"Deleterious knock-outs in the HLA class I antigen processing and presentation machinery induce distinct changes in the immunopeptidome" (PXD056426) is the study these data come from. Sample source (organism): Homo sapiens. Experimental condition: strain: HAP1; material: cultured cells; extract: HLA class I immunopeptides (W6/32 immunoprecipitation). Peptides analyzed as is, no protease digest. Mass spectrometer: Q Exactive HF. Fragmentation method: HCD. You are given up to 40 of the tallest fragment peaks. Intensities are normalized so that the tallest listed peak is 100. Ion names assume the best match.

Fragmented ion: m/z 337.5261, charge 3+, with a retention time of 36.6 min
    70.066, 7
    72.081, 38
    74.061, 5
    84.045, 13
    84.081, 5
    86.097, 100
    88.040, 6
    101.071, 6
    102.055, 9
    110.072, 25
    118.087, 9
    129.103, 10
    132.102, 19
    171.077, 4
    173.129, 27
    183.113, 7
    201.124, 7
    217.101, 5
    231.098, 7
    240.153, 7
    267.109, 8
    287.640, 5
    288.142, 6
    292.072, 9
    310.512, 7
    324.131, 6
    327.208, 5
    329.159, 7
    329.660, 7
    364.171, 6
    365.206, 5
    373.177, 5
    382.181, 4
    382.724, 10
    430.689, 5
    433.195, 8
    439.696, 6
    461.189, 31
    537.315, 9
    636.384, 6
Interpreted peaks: 118.087: y1 +V, 201.124: b2 +SL, 537.315: b5 +KAH, 636.384: b6 +V, 382.724: b7++ +Q, 183.113: b2-H2O, 173.129: a2, 72.081: V immonium, 84.045: E-H2O immonium, 84.081: K-NH3 immonium, 86.097: L/I immonium, 101.071: Q immonium, 102.055: E immonium, 110.072: H immonium
Top hit: SLKAHVQEV
Conf.: 98%
Precursor mass error: +0.8 ppm; Matched intensity: 58%; Cleavages seen: 5 of 8; Species: Homo sapiens; Precursor neutral mass: 1009.556 Da; Stretches of unproven order: S1-L2, K3-H5